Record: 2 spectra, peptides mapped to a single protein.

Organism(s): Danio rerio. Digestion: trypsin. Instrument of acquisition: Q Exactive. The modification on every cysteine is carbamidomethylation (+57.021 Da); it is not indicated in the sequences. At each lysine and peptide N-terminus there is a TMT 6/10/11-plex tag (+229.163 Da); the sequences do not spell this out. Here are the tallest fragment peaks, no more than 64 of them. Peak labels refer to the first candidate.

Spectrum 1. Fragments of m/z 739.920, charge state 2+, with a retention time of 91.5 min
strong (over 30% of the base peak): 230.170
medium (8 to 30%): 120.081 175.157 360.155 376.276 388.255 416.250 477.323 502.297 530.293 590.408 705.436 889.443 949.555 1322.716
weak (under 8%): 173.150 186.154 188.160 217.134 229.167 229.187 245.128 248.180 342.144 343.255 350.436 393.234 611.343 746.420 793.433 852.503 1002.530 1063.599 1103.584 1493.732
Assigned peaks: cleaved tag at 230.170, y6 at 949.555, b2 at 530.293, y3 at 590.408, b1 at 416.250, b5 at 889.443, y2 at 477.323, y1 at 376.276, a1 at 388.255, PFD internal at 360.155, a2 at 502.297, imm(F) at 120.081, y4 at 705.436, y7 at 1063.599, y5 at 852.503, b6 at 1002.530, PF-28 internal at 217.134, PF internal at 245.128
Best hit: WNPFDLTK (prob. 99%)

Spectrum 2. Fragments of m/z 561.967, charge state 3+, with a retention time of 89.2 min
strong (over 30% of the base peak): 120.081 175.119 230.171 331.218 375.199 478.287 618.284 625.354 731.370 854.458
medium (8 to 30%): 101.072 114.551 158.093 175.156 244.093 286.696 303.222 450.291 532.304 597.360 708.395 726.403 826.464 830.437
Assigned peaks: imm(F) at 120.081, b2 at 478.287, b3 at 625.354, b1 at 331.218, y6 at 731.370, y5 at 618.284, y1 at 175.119, b5 at 854.458, y3 at 375.199, cleaved tag at 230.171, b4-18 at 708.395, imm(Q) at 101.072, NE internal at 244.093, y7 at 830.437, b4 at 726.403, a5 at 826.464, a3 at 597.360, y1-17 at 158.093, a2 at 450.291, a1 at 303.222
Best hit: TFFTQVLNEAER (prob. 99%)

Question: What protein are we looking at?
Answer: Catalase (cat, Q9PT92).

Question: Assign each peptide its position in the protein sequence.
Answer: WNPFDLTK (294-301), TFFTQVLNEAER (445-456).

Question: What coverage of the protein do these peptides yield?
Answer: The sequence coverage is 20 of 526 residues, equal to 4%.